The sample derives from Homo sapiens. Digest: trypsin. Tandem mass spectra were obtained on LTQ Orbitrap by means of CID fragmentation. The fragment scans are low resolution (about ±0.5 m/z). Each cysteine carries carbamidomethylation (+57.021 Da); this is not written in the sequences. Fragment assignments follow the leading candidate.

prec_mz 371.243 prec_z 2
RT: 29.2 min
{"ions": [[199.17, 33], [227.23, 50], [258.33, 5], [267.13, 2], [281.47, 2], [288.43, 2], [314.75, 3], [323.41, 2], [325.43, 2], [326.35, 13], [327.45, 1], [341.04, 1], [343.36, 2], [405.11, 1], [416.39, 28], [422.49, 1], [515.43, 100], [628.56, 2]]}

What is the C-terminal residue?
Arginine, symbol R.

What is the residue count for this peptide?
7 residues.

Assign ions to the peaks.
a2 199.17; b2 227.23; y5++ 258.33; y2 288.43; y6++ 314.75; b3 326.35; y4 416.39; y5 515.43

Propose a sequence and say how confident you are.
LLVGALR (confidence 0.98)

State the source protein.
Monocyte differentiation antigen CD14 (CD14, P08571), residues 105 to 111.

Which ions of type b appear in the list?
b2 and b3.